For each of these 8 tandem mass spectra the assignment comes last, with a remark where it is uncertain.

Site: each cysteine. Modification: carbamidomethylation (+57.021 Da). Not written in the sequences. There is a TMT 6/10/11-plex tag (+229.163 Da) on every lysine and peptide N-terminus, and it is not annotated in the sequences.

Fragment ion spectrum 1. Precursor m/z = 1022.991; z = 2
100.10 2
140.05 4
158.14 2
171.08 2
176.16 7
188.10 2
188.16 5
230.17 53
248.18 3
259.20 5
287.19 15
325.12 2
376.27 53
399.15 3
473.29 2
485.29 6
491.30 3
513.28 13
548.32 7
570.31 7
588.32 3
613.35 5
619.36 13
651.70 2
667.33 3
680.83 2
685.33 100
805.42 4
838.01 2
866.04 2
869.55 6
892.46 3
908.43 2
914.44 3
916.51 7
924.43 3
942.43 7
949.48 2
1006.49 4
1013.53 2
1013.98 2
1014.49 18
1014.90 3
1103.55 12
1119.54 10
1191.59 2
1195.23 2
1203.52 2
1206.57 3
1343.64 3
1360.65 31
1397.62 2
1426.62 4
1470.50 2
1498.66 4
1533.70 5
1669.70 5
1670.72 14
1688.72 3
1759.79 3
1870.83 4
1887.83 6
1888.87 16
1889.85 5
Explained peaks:
| m/z | ion |
|---|---|
| 685.33 | b5 |
| 230.17 | tag ion |
| 376.27 | y1 |
| 1360.65 | y13 |
| 1014.49 | p-NH3^2+ |
| 287.19 | b1 |
| 513.28 | b3 |
| 619.36 | y4 |
| 1103.55 | y10 |
| 942.43 | b8 |
| 570.31 | b4 |
| 548.32 | y3 |
| 485.29 | a3 |
| 1669.70 | b17 |
| 259.20 | a1 |
| 1426.62 | b14 |
| 1006.49 | y9 |
| 805.42 | y6 |
| 667.33 | b5-H2O |
| 924.43 | b8-H2O |
| 892.46 | y7 |
| 491.30 | y2 |
| 914.44 | a8 |
| 399.15 | internal-PEGD |
| 949.48 | y8 |
| 171.08 | internal-P(ox)G |
| 1013.98 | p-H2O^2+ |
| 680.83 | y13^2+ |
| 473.29 | y2-H2O |
Shortlist:
- GPEGDP(ox)GSPGGSGEAGDK (50%)
- GPEGDPGSP(ox)GGSGEAGDK (5%)
- another sequence or form (45%)
Localization is not certain.

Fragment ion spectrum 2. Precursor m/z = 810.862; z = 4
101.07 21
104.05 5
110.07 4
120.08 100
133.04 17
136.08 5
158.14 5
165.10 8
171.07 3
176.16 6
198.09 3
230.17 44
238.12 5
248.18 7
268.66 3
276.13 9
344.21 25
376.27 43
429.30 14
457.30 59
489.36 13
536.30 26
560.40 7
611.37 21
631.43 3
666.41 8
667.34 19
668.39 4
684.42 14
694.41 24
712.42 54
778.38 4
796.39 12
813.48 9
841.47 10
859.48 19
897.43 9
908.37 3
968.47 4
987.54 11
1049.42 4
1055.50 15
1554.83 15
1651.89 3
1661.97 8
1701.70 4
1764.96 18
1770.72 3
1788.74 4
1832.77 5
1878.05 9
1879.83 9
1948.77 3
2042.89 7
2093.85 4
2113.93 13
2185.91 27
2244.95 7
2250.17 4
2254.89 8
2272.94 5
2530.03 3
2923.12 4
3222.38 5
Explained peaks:
| m/z | ion |
|---|---|
| 120.08 | imm F |
| 457.30 | b2 |
| 712.42 | b5 |
| 230.17 | tag ion |
| 376.27 | y1 |
| 2185.91 | b17 |
| 536.30 | y2 |
| 344.21 | b1 |
| 694.41 | b5-H2O |
| 101.07 | imm Q |
| 611.37 | b4 |
| 667.34 | y3 |
| 859.48 | b6 |
| 133.04 | imm C(cam) |
| 1055.50 | y7 |
| 684.42 | a5 |
| 429.30 | a2 |
| 796.39 | y4 |
| 987.54 | b7 |
| 841.47 | b6-H2O |
| 276.13 | internal-FQ |
| 897.43 | y5 |
| 2244.95 | a18 |
| 104.05 | imm M |
| 136.08 | imm Y |
| 2272.94 | b18 |
| 1832.77 | y14 |
| 968.47 | y6 |
| 778.38 | y4-H2O |
| 2093.85 | y16 |
| 268.66 | y2^2+ |
| 908.37 | y14-NH3^2+ |
Shortlist:
- NLPGTFQCTCSGGFIYDSATEMCK and a potassium ion in place of a proton (+37.956 Da), position not fixed by the fragments (90%)

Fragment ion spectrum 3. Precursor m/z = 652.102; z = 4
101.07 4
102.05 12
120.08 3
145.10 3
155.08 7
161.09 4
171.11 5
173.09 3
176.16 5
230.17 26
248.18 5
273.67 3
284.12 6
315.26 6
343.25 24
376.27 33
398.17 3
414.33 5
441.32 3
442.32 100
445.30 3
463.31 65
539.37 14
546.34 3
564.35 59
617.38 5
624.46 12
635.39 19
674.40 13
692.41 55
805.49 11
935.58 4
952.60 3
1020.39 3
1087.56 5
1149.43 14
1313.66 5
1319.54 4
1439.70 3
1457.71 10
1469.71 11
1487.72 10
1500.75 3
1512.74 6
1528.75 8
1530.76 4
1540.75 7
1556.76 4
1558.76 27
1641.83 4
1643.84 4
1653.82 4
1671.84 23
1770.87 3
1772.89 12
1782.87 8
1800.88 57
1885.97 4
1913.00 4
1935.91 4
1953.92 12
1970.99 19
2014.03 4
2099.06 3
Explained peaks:
| m/z | ion |
|---|---|
| 442.32 | b2 |
| 463.31 | y2 |
| 564.35 | y3 |
| 1800.88 | b15 |
| 692.41 | y5 |
| 376.27 | y1 |
| 1558.76 | b13 |
| 230.17 | tag ion |
| 343.25 | b1 |
| 1671.84 | b14 |
| 635.39 | y4 |
| 1970.99 | b17 |
| 539.37 | b3 |
| 674.40 | y5-H2O |
| 1953.92 | y17 |
| 102.05 | imm E |
| 1772.89 | a15 |
| 1469.71 | b12-H2O |
| 805.49 | y6 |
| 1487.72 | b12 |
| 1782.87 | b15-H2O |
| 1540.75 | b13-H2O |
| 155.08 | internal-PG |
| 284.12 | internal-PGE |
| 315.26 | a1 |
| 1313.66 | b10 |
| 617.38 | y4-H2O |
| 414.33 | a2 |
| 171.11 | internal-LG |
| 1556.76 | y13 |
| 1935.91 | y17-H2O |
| 1653.82 | b14-H2O |
| 1530.76 | a13 |
| 1643.84 | a14 |
| 935.58 | b7 |
| 546.34 | y3-H2O |
| 273.67 | y3-H2O^2+ |
| 398.17 | internal-PGEN |
| 145.10 | internal-AT-CO |
| 173.09 | internal-AT |
| 445.30 | y2-H2O |
Shortlist:
- LVPLPGENPESSALELGATSK plus a potassium ion in place of a proton (+37.956 Da), site not determined (90%)

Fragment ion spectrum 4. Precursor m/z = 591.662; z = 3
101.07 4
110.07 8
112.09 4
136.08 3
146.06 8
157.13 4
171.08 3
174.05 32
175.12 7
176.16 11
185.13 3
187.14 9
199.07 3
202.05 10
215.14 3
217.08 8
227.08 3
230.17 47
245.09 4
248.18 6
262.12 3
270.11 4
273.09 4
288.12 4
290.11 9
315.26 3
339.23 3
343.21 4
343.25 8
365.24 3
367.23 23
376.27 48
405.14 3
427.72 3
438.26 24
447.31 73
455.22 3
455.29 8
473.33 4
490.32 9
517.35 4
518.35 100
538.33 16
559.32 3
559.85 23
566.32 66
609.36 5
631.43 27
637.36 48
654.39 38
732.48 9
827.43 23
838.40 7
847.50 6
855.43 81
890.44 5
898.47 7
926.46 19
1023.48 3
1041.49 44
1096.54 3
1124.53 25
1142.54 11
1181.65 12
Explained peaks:
| m/z | ion |
|---|---|
| 518.35 | y3 |
| 855.43 | b5 |
| 447.31 | y2 |
| 566.32 | b3 |
| 637.36 | b4 |
| 376.27 | y1 |
| 230.17 | tag ion |
| 1041.49 | b7 |
| 631.43 | y4 |
| 1124.53 | b8-H2O |
| 438.26 | b2 |
| 367.23 | b1 |
| 827.43 | a5 |
| 926.46 | b6 |
| 538.33 | a3 |
| 1142.54 | b8 |
| 732.48 | y5 |
| 290.11 | internal-AW(diox) |
| 187.14 | internal-TL-CO |
| 217.08 | internal-DT |
| 110.07 | imm H |
| 838.40 | b5-NH3 |
| 898.47 | a6 |
| 847.50 | y6 |
| 609.36 | a4 |
| 101.07 | imm Q |
| 157.13 | internal-LA-CO |
| 270.11 | internal-ADT-H2O |
| 288.12 | internal-ADT |
| 405.14 | internal-W(diox)AD |
| 339.23 | a1 |
| 262.12 | internal-AW(diox)-CO |
| 1023.48 | b7-H2O |
| 185.13 | internal-LA |
| 199.07 | internal-DT-H2O |
| 215.14 | internal-TL |
| 455.22 | b6-NH3^2+ |
Shortlist:
- HAQAW(diox)ADTLAAK (90%)
PTMs: dioxidation on W5
Chemical formula: C73[13C]8H127N19[15N]2O23

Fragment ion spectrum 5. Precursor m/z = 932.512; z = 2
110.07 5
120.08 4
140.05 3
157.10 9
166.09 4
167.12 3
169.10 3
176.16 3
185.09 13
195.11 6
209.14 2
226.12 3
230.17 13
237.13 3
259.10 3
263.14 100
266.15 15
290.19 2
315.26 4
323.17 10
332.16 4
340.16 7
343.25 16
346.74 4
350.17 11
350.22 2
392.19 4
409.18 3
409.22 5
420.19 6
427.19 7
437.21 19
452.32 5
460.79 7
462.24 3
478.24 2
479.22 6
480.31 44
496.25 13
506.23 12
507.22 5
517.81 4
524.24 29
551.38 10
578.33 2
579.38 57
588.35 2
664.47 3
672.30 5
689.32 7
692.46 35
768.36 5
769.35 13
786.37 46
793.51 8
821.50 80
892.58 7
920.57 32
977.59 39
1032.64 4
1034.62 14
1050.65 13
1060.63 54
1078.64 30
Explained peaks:
| m/z | ion |
|---|---|
| 263.14 | y2 |
| 821.50 | b5 |
| 579.38 | b3 |
| 1060.63 | b8-H2O |
| 786.37 | y8 |
| 480.31 | b2 |
| 977.59 | b7 |
| 692.46 | b4 |
| 920.57 | b6 |
| 1078.64 | b8 |
| 524.24 | internal-PPAGNS |
| 437.21 | internal-PPAGN |
| 343.25 | b1 |
| 266.15 | internal-PPA |
| 230.17 | tag ion |
| 185.09 | internal-SP |
| 1050.65 | a8 |
| 769.35 | y8-NH3 |
| 350.17 | y3 |
| 551.38 | a3 |
| 323.17 | internal-PPAG |
| 157.10 | internal-VG |
| 793.51 | a5 |
| 689.32 | y7 |
| 892.58 | a6 |
| 427.19 | internal-PAGNS |
| 340.16 | internal-PAGN |
| 195.11 | internal-PP |
| 110.07 | imm H |
| 452.32 | a2 |
| 672.30 | y7-NH3 |
| 768.36 | y8-H2O |
| 120.08 | imm F |
| 315.26 | a1 |
| 166.09 | y1 |
| 332.16 | y3-H2O |
| 237.13 | internal-HV |
| 226.12 | internal-PAG |
| 664.47 | a4 |
| 169.10 | internal-PA |
| 167.12 | internal-PP-CO |
| 259.10 | internal-GNS |
| 588.35 | b9^2+ |
| 350.22 | internal-HVI |
| 209.14 | internal-HV-CO |
Shortlist:
- LHVIEVGTPPAGNSPF (99%)
PTMs: only the fixed ones
Chemical formula: C83[13C]4H135N20[15N]O24

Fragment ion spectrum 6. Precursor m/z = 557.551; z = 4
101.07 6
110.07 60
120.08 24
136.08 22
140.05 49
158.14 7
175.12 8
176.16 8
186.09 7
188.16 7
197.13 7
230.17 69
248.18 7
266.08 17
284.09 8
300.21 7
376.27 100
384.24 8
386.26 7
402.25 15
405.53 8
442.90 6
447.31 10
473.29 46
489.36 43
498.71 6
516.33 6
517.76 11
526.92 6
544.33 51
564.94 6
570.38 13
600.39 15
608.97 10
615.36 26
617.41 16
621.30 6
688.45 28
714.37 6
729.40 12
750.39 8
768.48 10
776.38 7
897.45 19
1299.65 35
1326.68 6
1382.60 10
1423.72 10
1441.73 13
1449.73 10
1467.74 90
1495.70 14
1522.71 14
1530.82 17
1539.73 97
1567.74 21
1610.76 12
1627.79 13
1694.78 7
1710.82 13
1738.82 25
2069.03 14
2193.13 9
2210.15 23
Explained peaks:
| m/z | ion |
|---|---|
| 376.27 | y1 |
| 1539.73 | b13 |
| 230.17 | tag ion |
| 544.33 | b4 |
| 473.29 | b3 |
| 489.36 | y2 |
| 688.45 | y4 |
| 615.36 | b5 |
| 1738.82 | b15 |
| 120.08 | imm F |
| 617.41 | y3 |
| 402.25 | b2 |
| 600.39 | y3-NH3 |
| 1522.71 | b13-NH3 |
| 1710.82 | a15 |
| 729.40 | b6 |
| 1610.76 | b14 |
| 384.24 | b2-H2O |
| 186.09 | internal-AN |
| 516.33 | a4 |
| 101.07 | imm Q |
| 714.37 | y10^2+ |
| 1326.68 | y9 |
Shortlist:
- ATAAANATFQLPDAQIK + a calcium ion in place of two protons (+37.947 Da) (site open) (90%)

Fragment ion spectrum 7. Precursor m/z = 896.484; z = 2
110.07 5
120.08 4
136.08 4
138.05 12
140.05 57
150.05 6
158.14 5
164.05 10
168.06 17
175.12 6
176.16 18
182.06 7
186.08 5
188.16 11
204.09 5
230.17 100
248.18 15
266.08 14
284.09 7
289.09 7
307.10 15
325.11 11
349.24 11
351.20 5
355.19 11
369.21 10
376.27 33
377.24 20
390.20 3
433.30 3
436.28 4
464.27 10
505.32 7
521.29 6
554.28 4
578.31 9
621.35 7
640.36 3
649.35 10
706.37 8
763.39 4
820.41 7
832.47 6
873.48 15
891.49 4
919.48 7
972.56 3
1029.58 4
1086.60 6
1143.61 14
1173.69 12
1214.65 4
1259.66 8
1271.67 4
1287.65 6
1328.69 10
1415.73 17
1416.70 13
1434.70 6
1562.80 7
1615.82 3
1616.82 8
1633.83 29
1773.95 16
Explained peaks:
| m/z | ion |
|---|---|
| 230.17 | tag ion |
| 376.27 | y1 |
| 377.24 | b1 |
| 1415.73 | y14 |
| 873.48 | y6 |
| 1143.61 | y10 |
| 1416.70 | b14 |
| 349.24 | a1 |
| 1328.69 | y13 |
| 649.35 | b5 |
| 464.27 | b2 |
| 578.31 | b4 |
| 1259.66 | a13 |
| 706.37 | b6 |
| 820.41 | b8 |
| 919.48 | b9 |
| 505.32 | y2 |
| 621.35 | a5 |
| 1086.60 | y9 |
| 521.29 | b3 |
| 1287.65 | b13 |
| 891.49 | a9 |
| 1029.58 | y8 |
| 1271.67 | y12 |
| 1214.65 | y11 |
| 436.28 | a2 |
| 120.08 | imm F |
| 763.39 | b7 |
| 972.56 | y7 |
Shortlist:
- FSGGAGGGVSN(-nh3)ALEK (70%)
- another sequence or form (30%)

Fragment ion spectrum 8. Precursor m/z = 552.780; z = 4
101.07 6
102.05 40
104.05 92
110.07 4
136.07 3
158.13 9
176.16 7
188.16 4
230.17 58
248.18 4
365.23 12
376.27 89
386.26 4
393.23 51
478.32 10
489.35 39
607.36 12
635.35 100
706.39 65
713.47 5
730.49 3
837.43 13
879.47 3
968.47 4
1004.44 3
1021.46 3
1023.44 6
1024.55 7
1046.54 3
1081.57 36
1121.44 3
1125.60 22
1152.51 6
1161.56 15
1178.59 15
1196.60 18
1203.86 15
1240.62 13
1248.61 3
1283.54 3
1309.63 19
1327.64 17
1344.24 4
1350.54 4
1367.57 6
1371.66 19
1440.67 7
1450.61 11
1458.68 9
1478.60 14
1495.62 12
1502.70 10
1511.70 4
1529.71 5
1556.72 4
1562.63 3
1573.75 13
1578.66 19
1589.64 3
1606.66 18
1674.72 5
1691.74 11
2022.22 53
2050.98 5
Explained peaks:
| m/z | ion |
|---|---|
| 635.35 | b3 |
| 104.05 | imm M |
| 376.27 | y1 |
| 706.39 | b4 |
| 230.17 | tag ion |
| 393.23 | b1 |
| 102.05 | imm E |
| 489.35 | y2 |
| 1578.66 | a11 |
| 1371.66 | y9 |
| 1606.66 | b11 |
| 1478.60 | b10 |
| 1573.75 | y11 |
| 837.43 | b5 |
| 1240.62 | y8 |
| 607.36 | a3 |
| 365.23 | a1 |
| 1450.61 | a10 |
| 1502.70 | y10 |
| 478.32 | a2 |
| 101.07 | imm Q |
| 713.47 | y4-NH3 |
| 968.47 | b6 |
| 1350.54 | b9 |
| 1556.72 | y11-NH3 |
| 730.49 | y4 |
| 1589.64 | b11-NH3 |
| 1121.44 | b7 |
| 136.07 | imm Y |
Shortlist:
- YLEAMMDTQQQLIK + a calcium ion in place of two protons (+37.947 Da) (site open) (90%)

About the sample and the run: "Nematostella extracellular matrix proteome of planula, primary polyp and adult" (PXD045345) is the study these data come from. Sampled organism(s): Nematostella vectensis. Digested with trypsin. The mass spectrometer was Q Exactive.